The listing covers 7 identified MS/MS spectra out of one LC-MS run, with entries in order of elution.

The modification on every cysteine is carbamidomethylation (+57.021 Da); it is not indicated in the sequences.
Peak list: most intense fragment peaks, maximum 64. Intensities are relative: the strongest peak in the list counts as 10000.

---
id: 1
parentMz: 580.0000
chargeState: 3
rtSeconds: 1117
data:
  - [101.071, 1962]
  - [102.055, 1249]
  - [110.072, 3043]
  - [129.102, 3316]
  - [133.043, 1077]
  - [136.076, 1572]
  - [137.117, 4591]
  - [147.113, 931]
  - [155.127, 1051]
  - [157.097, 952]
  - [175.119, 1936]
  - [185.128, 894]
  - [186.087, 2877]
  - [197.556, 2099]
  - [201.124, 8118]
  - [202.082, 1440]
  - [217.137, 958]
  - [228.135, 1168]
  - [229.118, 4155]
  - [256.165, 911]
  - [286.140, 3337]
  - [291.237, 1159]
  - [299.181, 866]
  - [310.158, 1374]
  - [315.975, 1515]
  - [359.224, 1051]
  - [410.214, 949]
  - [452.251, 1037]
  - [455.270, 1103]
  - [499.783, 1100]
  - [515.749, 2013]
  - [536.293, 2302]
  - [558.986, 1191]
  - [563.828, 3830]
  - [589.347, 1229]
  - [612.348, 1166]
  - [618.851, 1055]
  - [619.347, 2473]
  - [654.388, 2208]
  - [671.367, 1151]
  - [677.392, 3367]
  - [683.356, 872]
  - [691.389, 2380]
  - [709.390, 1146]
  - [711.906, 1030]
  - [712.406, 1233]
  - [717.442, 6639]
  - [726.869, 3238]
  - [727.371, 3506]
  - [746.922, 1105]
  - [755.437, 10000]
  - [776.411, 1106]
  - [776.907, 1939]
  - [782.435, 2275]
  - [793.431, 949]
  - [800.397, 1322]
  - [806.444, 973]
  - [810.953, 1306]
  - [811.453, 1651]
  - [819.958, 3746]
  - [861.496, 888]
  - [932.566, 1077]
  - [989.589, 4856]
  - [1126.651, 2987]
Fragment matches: 147.113 [y1]; 717.442 [y6]; 359.224 [y6(2+)]; 932.566 [y8]; 989.589 [y9]; 1126.651 [y10]; 563.828 [y10(2+)]; 677.392 [y12(2+)]; 755.437 [y14(2+)]; 819.958 [y15(2+)]; 229.118 [b2]; 286.140 [b3]; 129.102 [y1-H2O]; 618.851 [y11-H2O(2+)]; 619.347 [y11-NH3(2+)]; 746.922 [y14-NH3(2+)]; 810.953 [y15-H2O(2+)]; 709.390 [b14-H2O(2+)]; 201.124 [a2]; 157.097 [int. GV]; 228.135 [int. VQ]; 256.165 [int. GVV]; 410.214 [int. HGSK]; 101.071 [immonium Q]; 102.055 [immonium E]; 110.072 [immonium H]; 811.453 [y15-H2O(2+) iso1]
Best match: VEGVVQHGSKPGLFRK (confidence 99%)
Monoisotopic mass: 1736.9686 Da
Precursor error: +5.5 ppm
From protein: Integrator complex subunit 7 (INTS7, Q9NVH2)
Protein's organism: Homo sapiens
Measured neutral mass: 1736.978 Da
Order not fixed by the main ion series: V5-Q6, S9-K10, P11-R15

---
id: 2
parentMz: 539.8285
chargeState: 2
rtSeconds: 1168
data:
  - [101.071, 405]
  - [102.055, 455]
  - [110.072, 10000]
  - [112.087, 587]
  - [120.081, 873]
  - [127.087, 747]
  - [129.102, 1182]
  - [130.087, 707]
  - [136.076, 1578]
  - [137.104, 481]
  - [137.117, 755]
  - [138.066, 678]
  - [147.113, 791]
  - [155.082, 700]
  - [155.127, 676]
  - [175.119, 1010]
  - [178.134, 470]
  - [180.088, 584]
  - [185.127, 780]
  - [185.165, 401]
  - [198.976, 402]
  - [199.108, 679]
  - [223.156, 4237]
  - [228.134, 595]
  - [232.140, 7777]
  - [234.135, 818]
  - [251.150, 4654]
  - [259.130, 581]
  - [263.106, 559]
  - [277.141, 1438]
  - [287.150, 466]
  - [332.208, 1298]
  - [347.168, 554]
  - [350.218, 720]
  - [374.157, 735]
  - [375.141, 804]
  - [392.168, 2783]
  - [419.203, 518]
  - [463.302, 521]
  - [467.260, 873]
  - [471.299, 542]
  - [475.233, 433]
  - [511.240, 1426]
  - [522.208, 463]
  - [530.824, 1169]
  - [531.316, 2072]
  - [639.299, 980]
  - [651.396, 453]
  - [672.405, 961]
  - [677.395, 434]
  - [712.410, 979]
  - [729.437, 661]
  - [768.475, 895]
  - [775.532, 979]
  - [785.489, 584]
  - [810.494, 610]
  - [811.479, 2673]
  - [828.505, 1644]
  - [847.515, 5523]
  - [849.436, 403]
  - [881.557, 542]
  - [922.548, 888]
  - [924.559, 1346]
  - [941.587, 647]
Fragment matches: 175.119 [y1]; 232.140 [y2]; 347.168 [y3]; 729.437 [y6]; 828.505 [y7]; 941.587 [y8]; 471.299 [y8(2+)]; 251.150 [b2]; 350.218 [b3]; 463.302 [b4]; 847.515 [b7]; 712.410 [y6-NH3]; 810.494 [y7-H2O]; 811.479 [y7-NH3]; 924.559 [y8-NH3]; 332.208 [b3-H2O]; 223.156 [a2]; 530.824 [parent-H2O(2+)]; 531.316 [parent-NH3(2+)]; 110.072 [immonium H]; 112.087 [immonium R-NH3]
Best match: HLVLLRDGR (confidence 99%)
Monoisotopic mass: 1077.6407 Da
Precursor error: +1.6 ppm
From protein: U6 snRNA-associated Sm-like protein LSm1 (LSM1, O15116)
Protein's organism: Homo sapiens
Measured neutral mass: 1077.642 Da
Order not fixed by the main ion series: L5-R6

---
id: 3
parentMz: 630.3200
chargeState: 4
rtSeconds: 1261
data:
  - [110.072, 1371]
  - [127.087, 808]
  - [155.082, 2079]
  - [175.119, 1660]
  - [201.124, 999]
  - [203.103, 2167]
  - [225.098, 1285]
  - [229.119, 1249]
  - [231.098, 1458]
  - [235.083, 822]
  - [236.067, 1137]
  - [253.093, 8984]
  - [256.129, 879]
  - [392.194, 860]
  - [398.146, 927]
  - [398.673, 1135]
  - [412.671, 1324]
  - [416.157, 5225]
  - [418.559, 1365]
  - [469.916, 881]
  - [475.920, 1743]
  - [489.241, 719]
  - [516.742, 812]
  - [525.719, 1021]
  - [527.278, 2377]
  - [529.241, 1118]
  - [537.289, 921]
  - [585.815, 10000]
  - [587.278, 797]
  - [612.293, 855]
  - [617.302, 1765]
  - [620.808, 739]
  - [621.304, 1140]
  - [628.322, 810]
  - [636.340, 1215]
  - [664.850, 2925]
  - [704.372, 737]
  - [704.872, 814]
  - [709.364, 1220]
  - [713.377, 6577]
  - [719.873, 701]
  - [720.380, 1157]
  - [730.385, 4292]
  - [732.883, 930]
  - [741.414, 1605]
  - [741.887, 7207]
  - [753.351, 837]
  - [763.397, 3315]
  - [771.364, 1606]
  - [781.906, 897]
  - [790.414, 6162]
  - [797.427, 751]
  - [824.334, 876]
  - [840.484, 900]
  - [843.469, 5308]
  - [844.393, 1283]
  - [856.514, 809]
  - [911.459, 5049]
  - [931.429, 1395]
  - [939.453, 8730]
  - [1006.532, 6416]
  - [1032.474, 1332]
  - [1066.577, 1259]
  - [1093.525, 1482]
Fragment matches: 175.119 [y1]; 537.289 [y10(2+)]; 585.815 [y11(2+)]; 636.340 [y12(2+)]; 664.850 [y13(2+)]; 713.377 [y14(2+)]; 475.920 [y14(3+)]; 741.887 [y15(2+)]; 790.414 [y16(2+)]; 527.278 [y16(3+)]; 720.380 [y22(3+)]; 763.397 [y23(3+)]; 231.098 [b2]; 587.278 [b5]; 771.364 [b7]; 939.453 [b9]; 1093.525 [b11]; 797.427 [y7-NH3]; 704.372 [y14-H2O(2+)]; 732.883 [y15-H2O(2+)]; 781.906 [y16-NH3(2+)]; 753.351 [b7-H2O]; 844.393 [b18-NH3(2+)]; 203.103 [a2]; 911.459 [a9]; 127.087 [int. PG-CO]; 155.082 [int. PG]; 256.129 [int. SPA]; 704.872 [y14-H2O(2+) iso1]
Best match: TEEARPSPAPGPGTPTGTPTRTPSR (confidence 99%)
Monoisotopic mass: 2517.2572 Da
Precursor error: -2.5 ppm
From protein: TBC1 domain family member 10B (TBC1D10B, Q4KMP7)
Protein's organism: Homo sapiens
Measured neutral mass: 2517.251 Da
Order not fixed by the main ion series: T1-E2, A4-R5, P6-S7, P8-A9, T16-S24

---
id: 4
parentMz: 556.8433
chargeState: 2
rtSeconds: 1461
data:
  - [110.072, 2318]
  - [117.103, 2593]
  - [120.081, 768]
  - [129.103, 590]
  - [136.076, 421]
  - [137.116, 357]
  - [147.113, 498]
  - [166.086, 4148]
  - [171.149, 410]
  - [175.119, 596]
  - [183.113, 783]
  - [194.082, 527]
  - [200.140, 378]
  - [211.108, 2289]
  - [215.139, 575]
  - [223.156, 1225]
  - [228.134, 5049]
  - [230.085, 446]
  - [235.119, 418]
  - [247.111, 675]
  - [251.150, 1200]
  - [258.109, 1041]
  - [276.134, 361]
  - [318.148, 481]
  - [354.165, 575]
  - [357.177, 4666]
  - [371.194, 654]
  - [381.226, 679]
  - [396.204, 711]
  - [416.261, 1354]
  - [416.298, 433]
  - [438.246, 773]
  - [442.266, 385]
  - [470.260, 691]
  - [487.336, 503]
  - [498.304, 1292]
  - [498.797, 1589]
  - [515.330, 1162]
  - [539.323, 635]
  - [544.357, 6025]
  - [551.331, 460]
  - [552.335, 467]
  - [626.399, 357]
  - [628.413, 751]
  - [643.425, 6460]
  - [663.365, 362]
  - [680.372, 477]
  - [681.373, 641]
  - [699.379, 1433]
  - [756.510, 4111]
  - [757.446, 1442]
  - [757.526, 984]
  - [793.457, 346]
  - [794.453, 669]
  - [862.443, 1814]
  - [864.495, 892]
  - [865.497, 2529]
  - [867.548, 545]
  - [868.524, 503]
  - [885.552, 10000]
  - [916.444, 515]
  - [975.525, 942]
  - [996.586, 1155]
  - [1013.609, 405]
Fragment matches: 147.113 [y1]; 416.298 [y3]; 487.336 [y4]; 544.357 [y5]; 643.425 [y6]; 756.510 [y7]; 885.552 [y8]; 1013.609 [y9]; 228.134 [b2]; 357.177 [b3]; 470.260 [b4]; 129.103 [y1-H2O]; 626.399 [y6-NH3]; 867.548 [y8-H2O]; 868.524 [y8-NH3]; 996.586 [y9-NH3]; 498.304 [y9-H2O(2+)]; 498.797 [y9-NH3(2+)]; 211.108 [b2-NH3]; 200.140 [a2]; 442.266 [a4]; 258.109 [int. QE]; 371.194 [int. QEI]
Best match: VQEIVGALRK (confidence 99%)
Monoisotopic mass: 1111.6713 Da
Precursor error: +0.6 ppm
From protein: 7-methylguanosine phosphate-specific 5'-nucleotidase (NT5C3B, Q969T7)
Protein's organism: Homo sapiens
Measured neutral mass: 1111.672 Da
Order not fixed by the main ion series: L8-R9
Another precursor seems to contribute: VM[+15.9949]ALELGPHK (2+), giving 247.111 [b2]; 318.148 [b3]; 381.226 [y3]; 438.246 [y4]; 551.331 [y5]; 680.372 [y6]; 793.457 [y7]; 864.495 [y8]

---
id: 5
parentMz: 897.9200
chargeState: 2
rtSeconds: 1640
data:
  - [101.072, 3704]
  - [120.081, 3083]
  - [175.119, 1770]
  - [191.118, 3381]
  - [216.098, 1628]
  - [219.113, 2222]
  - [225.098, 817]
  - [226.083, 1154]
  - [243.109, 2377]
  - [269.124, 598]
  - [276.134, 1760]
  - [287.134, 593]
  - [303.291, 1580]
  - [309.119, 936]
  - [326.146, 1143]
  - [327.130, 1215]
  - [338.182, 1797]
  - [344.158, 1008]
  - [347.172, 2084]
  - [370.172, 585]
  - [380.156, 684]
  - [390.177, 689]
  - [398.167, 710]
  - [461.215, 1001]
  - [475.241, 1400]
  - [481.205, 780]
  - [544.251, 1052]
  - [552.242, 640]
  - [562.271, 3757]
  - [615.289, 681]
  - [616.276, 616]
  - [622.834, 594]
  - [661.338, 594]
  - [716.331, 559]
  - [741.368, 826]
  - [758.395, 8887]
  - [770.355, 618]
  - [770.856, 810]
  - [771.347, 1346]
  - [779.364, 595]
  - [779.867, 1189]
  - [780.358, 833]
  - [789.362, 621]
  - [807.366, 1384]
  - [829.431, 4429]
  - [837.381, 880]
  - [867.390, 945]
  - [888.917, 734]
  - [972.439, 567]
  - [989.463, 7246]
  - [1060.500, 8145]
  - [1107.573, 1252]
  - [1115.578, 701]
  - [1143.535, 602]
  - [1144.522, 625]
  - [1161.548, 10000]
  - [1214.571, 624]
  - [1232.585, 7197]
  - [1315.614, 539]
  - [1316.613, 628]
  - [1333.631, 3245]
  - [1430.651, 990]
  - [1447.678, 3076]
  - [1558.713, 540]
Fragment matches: 175.119 [y1]; 338.182 [y2]; 475.241 [y3]; 661.338 [y5]; 758.395 [y6]; 829.431 [y7]; 989.463 [y8]; 1060.500 [y9]; 1161.548 [y10]; 1333.631 [y12]; 1447.678 [y13]; 219.113 [b2]; 347.172 [b3]; 461.215 [b4]; 1232.585 [b12]; 741.368 [y6-NH3]; 972.439 [y8-NH3]; 1143.535 [y10-H2O]; 1144.522 [y10-NH3]; 1315.614 [y12-H2O]; 1316.613 [y12-NH3]; 1430.651 [y13-NH3]; 1558.713 [y14-NH3]; 779.364 [y14-H2O(2+)]; 544.251 [b5-H2O]; 615.289 [b6-H2O]; 616.276 [b6-NH3]; 716.331 [b7-H2O]; 1214.571 [b12-H2O]; 191.118 [a2]; 888.917 [parent-NH3(2+)]; 216.098 [int. NT]; 225.098 [int. SH]; 243.109 [int. QN]; 269.124 [int. NTA-H2O]; 276.134 [int. FQ]; 287.134 [int. NTA]; 326.146 [int. QNT-H2O]; 344.158 [int. QNT]; 390.177 [int. FQN]; 101.072 [immonium Q]; 120.081 [immonium F]; 779.867 [y14-H2O(2+) iso1]
Best match: AFQNTATACAPVSHYR via the M+1 peak (confidence 90%)
Monoisotopic mass: 1792.8315 Da
From protein: Phosphorylated adapter RNA export protein (PHAX, Q9H814)
Protein's organism: Homo sapiens
Measured neutral mass: 1793.825 Da (M+1 peak)
Order not fixed by the main ion series: A1-F2, T5-A6

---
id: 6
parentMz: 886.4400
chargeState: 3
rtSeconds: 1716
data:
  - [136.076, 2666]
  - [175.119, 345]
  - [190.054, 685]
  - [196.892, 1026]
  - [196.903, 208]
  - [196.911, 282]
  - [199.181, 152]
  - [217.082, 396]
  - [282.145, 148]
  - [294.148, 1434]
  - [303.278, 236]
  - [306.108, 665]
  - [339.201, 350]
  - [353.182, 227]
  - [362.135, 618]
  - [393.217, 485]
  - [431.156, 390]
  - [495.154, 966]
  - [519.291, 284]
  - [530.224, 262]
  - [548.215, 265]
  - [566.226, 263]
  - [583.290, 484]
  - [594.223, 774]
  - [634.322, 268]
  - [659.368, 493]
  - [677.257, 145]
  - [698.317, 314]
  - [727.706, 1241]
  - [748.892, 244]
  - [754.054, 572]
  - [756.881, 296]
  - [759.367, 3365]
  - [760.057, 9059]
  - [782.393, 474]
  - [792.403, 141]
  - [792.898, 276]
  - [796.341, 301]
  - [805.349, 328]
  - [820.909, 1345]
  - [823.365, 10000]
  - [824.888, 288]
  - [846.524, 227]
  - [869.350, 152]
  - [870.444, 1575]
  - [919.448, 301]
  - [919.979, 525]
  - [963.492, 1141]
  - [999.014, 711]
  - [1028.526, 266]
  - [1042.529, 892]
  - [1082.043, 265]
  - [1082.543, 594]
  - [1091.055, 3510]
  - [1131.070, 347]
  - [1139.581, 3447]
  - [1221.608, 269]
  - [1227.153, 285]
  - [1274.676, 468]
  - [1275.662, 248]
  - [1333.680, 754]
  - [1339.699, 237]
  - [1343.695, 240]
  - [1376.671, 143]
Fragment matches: 175.119 [y1]; 782.393 [y9]; 919.448 [y10]; 756.881 [y16(2+)]; 792.403 [y17(2+)]; 820.909 [y18(2+)]; 870.444 [y19(2+)]; 919.979 [y20(2+)]; 963.492 [y21(2+)]; 999.014 [y22(2+)]; 1042.529 [y23(2+)]; 1091.055 [y24(2+)]; 1139.581 [y25(2+)]; 760.057 [y25(3+)]; 217.082 [b2]; 1082.043 [y24-H2O(2+)]; 1082.543 [y24-NH3(2+)]; 1131.070 [y25-NH3(2+)]; 362.135 [b3-H2O]; 282.145 [int. PPS]; 353.182 [int. PPSA]; 136.076 [immonium Y]
Best match: DTYPPSASVVGASVGGHRHPPGGGGGQR (confidence 99%)
Monoisotopic mass: 2656.2855 Da
Precursor error: +4.8 ppm
From protein: RNA-binding protein 15 (RBM15, Q96T37)
Protein's organism: Homo sapiens
Measured neutral mass: 2656.298 Da
Order not fixed by the main ion series: D1-T2, S13-R18, P20-Q27

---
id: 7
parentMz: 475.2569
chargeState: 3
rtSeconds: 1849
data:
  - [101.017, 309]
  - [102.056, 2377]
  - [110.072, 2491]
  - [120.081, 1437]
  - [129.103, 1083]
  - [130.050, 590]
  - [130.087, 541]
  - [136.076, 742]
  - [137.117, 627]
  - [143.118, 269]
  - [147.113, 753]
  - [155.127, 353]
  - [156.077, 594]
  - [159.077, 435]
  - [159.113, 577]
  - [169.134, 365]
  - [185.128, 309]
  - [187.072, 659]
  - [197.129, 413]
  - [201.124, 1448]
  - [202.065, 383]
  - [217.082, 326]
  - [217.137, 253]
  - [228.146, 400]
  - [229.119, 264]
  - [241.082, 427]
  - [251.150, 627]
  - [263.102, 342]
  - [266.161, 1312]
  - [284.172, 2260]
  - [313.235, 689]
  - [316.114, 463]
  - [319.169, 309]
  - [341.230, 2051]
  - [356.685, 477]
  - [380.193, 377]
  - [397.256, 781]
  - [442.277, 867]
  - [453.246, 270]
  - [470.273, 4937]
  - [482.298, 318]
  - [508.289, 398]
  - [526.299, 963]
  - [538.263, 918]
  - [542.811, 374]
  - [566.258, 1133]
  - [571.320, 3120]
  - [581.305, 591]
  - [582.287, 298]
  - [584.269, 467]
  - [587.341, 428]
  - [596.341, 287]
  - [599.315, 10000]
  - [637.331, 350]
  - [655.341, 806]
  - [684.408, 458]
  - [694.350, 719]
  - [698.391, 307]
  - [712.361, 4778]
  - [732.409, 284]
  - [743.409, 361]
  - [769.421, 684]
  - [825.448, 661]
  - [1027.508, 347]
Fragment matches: 147.113 [y1]; 284.172 [y2]; 397.256 [y3]; 526.299 [y4]; 655.341 [y5]; 712.361 [y6]; 356.685 [y6(2+)]; 825.448 [y7]; 228.146 [b2]; 341.230 [b3]; 470.273 [b4]; 599.315 [b5]; 769.421 [b7]; 1027.508 [b9]; 129.103 [y1-H2O]; 130.087 [y1-NH3]; 266.161 [y2-H2O]; 508.289 [y4-H2O]; 637.331 [y5-H2O]; 319.169 [y5-H2O(2+)]; 694.350 [y6-H2O]; 453.246 [b4-NH3]; 581.305 [b5-H2O]; 582.287 [b5-NH3]; 313.235 [a3]; 442.277 [a4]; 571.320 [a5]; 159.077 [int. GE-CO]; 185.128 [int. AL]; 187.072 [int. GE]; 251.150 [int. LH]; 316.114 [int. GEE]; 380.193 [int. ELH]; 102.056 [immonium E]; 110.072 [immonium H]
Best match: RALEELGEELHK (confidence 99%)
Monoisotopic mass: 1422.7467 Da
Precursor error: +1.5 ppm
From protein: Kinesin-like protein KIF7 (KIF7, Q2M1P5)
Protein's organism: Homo sapiens
Measured neutral mass: 1422.749 Da
Order not fixed by the main ion series: R1-A2

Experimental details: Sampled organism(s): Homo sapiens. Recorded for this sample: strain: HEK293; material: cells; extract: total proteome; method: SILAC labelling; fraction: 11. Enzyme used for proteolysis: trypsin. Fragmentation method: HCD.